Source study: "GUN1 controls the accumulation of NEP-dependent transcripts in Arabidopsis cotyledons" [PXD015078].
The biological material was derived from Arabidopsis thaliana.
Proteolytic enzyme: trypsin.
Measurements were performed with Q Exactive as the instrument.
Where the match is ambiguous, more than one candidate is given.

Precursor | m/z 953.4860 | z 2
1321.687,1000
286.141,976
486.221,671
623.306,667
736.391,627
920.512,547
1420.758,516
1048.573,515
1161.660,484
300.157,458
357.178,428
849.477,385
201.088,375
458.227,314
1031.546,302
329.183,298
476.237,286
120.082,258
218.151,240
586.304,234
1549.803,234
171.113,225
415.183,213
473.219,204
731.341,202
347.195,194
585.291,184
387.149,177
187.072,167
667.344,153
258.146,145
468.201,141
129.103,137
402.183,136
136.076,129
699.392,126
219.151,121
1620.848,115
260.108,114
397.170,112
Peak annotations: 1321.687 is y11, 286.141 is b3, 486.221 is b5, 623.306 is y5, 736.391 is y6, 920.512 is y8, 1420.758 is y12, 1048.573 is y9, 1161.660 is y10, 300.157 is int(VAE), 357.178 is b4, 849.477 is y7, 201.088 is int(AE), 458.227 is y4-H2O, 1031.546 is y9-NH3, 329.183 is y3-H2O, 476.237 is y4, 120.082 is F immonium, 218.151 is y2, 1549.803 is y13, 171.113 is int(VA), 415.183 is int(DVAE), 473.219 is int(C(cam)IQA), 347.195 is y3, 585.291 is b6, 187.072 is b2, 258.146 is a3, 129.103 is y1-H2O, 402.183 is int(C(cam)IQ), 1620.848 is y14, 260.108 is int(VC(cam))
Best candidate: ADVAEVC(cam)IQALLFEEAK
Est. probability: 99%
Chemical formula: C84H136N20O28S | Calculated mass: 1904.9554 Da | Error: +1.1 ppm | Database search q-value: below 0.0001 | Order taken from the database: A1-D2, A16-K17